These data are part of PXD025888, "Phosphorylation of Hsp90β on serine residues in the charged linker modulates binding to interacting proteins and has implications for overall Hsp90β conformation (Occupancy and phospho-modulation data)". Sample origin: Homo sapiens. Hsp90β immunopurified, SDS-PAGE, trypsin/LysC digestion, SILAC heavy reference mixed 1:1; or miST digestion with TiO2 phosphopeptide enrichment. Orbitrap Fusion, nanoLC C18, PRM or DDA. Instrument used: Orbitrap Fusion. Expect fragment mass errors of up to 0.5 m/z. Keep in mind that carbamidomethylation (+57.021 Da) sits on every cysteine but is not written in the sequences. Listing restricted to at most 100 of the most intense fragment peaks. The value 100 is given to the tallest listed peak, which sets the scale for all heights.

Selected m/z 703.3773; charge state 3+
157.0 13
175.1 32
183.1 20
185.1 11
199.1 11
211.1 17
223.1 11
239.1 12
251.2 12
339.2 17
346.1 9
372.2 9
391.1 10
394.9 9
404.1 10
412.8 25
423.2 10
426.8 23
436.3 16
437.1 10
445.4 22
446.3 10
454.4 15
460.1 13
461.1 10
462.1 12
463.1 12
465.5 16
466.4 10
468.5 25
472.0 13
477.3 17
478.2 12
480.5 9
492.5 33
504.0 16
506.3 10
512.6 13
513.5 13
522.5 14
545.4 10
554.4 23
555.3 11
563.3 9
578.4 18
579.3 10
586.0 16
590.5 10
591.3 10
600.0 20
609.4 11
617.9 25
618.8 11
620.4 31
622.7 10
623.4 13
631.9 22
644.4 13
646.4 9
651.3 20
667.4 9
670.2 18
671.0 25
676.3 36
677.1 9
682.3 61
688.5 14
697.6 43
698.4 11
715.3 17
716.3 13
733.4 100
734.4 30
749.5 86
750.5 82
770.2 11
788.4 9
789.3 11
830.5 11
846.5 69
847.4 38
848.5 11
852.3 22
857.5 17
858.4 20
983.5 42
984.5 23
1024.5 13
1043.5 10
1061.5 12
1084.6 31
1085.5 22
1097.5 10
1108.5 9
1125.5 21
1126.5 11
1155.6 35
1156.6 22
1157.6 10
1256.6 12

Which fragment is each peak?
175.1 → y1
506.3 → y4
620.4 → y5
733.4 → y6
846.5 → y7
983.5 → y8
492.5 → y8^2
1084.6 → y9
1155.6 → y10
578.4 → y10^2
1256.6 → y11
715.3 → b6
426.8 → b7^2
477.3 → b8^2
1024.5 → b9
1125.5 → b10
563.3 → b10^2
631.9 → b11^2
157.0 → y1-H2O
339.2 → a3
688.5 → b12^2 or y12-H2O^2
734.4 → y6 iso1
847.4 → y7 iso1
984.5 → y8 iso1
1085.5 → y9 iso1
1126.5 → b10 iso1
1156.6 → y10 iso1

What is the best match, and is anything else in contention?
RPIM[Oxidation]SNHTATHILNFALR, secure, 98%